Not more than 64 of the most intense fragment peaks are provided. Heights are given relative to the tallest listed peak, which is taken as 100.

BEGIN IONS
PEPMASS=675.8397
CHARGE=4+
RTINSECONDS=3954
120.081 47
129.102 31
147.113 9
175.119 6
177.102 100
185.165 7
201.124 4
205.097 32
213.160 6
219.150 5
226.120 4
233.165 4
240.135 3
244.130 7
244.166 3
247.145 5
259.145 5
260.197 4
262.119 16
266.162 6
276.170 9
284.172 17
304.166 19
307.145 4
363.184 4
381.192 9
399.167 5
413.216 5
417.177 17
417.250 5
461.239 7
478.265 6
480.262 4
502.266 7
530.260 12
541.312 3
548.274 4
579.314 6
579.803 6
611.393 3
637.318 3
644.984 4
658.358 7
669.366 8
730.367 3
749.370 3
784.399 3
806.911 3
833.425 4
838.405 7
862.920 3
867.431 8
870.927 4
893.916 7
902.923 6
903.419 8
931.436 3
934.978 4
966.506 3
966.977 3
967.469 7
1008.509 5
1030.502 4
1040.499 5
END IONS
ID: GFGFVLFKESESVDKVM(+15.99)DQKEHK - almost certain
Modifications: oxidation on M17
Mass error: +1.2 ppm
Matched intensity: 77%
Species: Homo sapiens
Observed mass: 2699.330 Da
What each peak is:
imm F 120.08
y1-18 129.10
y1 147.11
a2 177.10
int VL-28 185.17
b2 205.10
int VL 213.16
int FV-28 219.15
int DK 244.13
int FV 247.15
b3 262.12
y2-18 266.16
int FK 276.17
y2 284.17
int GFV 304.17
y3 413.22
int GFVL 417.25
y13^3 530.26
y4 541.31
b10-17^2 548.27
y9^2 579.80
y10^2 637.32
y16^3 644.98
y5 669.37
y12^2 730.37
y6 784.40
y14^2 838.41
y7-64 867.43
y15-64^2 870.93
y15-18^2 893.92
y15^2 902.92
y15^2 isotope 903.42
y7 931.44
y16-64^2 934.98
y8-64 966.51
y16^2 966.98
b9-17 1008.51
y8 1030.50
y17^2 1040.50

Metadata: Taxon: Homo sapiens. The sample: clinical group: histologically normal; time: fetal; material: heart; extract: basic reversed-phase peptide fractionation; method: basic reversed-phase fractionation, LTQ Orbitrap Elite; fraction: 17. Proteins were cut into peptides with trypsin. Precursors were fragmented using HCD.